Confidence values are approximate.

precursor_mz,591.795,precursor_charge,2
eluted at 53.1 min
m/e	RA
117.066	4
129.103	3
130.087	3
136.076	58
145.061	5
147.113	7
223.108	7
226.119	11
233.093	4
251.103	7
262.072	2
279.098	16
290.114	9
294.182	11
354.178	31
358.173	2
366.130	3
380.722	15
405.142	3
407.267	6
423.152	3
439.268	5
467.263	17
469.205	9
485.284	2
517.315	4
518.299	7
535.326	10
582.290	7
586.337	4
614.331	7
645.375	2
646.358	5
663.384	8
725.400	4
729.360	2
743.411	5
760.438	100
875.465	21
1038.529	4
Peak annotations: 147.113 (y1); 294.182 (y2); 407.267 (y3); 535.326 (y4); 663.384 (y5); 760.438 (y6); 380.722 (y6(2+)); 875.465 (y7); 1038.529 (y8); 145.061 (b2); 423.152 (b4); 129.103 (y1-H2O); 130.087 (y1-NH3); 517.315 (y4-H2O); 518.299 (y4-NH3); 646.358 (y5-NH3); 743.411 (y6-NH3); 290.114 (b3-H2O); 405.142 (b4-H2O); 117.066 (a2); 223.108 (internal-SY-CO); 226.119 (internal-PQ); 233.093 (internal-SY-H2O); 251.103 (internal-SY); 279.098 (internal-YD); 354.178 (internal-PQQ); 366.130 (internal-SYD); 467.263 (internal-PQQI); 469.205 (internal-DPQQ); 614.331 (internal-PQQIF); 136.076 (imm(Y))
Shortlist:
- GSYDPQQIFK 0.99
Chemical formula: C54H79N13O17
Matched intensity: 93%
Cleavages seen: 8 of 9
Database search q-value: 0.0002
From protein: E3 ubiquitin-protein ligase TRAF7 (TRAF7, Q6Q0C0)
Organism: Homo sapiens
Observed mass: 1181.575 Da
Order not fixed by the main ion series: G1-S2

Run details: The origin of the sample is Homo sapiens. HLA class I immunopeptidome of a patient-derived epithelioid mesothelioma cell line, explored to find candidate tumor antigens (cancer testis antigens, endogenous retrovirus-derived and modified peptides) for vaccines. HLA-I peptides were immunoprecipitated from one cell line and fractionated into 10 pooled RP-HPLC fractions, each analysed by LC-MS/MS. Protease digestion: not performed. The instrument used was Orbitrap Fusion.